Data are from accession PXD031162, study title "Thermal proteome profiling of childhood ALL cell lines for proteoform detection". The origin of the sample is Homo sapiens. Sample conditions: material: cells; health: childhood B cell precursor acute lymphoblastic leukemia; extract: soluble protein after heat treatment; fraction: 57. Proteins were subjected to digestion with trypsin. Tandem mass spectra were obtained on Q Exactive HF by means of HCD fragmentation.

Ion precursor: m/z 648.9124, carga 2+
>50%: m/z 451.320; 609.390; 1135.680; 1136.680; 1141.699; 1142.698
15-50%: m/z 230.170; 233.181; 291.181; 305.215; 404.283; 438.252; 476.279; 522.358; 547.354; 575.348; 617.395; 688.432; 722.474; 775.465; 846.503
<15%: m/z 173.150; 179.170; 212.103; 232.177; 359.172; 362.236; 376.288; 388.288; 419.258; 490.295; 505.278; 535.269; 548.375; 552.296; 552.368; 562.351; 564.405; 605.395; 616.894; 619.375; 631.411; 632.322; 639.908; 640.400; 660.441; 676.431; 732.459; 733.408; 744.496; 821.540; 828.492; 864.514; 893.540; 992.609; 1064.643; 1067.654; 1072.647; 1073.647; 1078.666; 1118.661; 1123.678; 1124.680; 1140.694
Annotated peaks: y1 at 451.320, y2 at 522.358, y3 at 609.390, y4 at 722.474, y5 at 821.540, b1 at 362.236, b2 at 476.279, b3 at 575.348, b4 at 688.432, b5 at 775.465, b6 at 846.503, b6-H2O at 828.492, a3 at 547.354, a4 at 660.441, precursor-H2O++ at 639.908, precursor-NH3++ at 640.400, intact tag at 305.215
Best match: (+304.21)-GNVISAK(+304.21)
Est. probability: 99%
Mods: a TMTpro tag on the N-terminus and a TMTpro tag on K7 | Elemental formula: C45[13C]14H103N11[15N]4O16 | Bonds covered: 6 of 6 | Source protein: CUGBP Elav-like family member 2 (CELF2, O95319) | Location: 447-453 | Protein's organism: Homo sapiens | Measured neutral mass: 1295.810 Da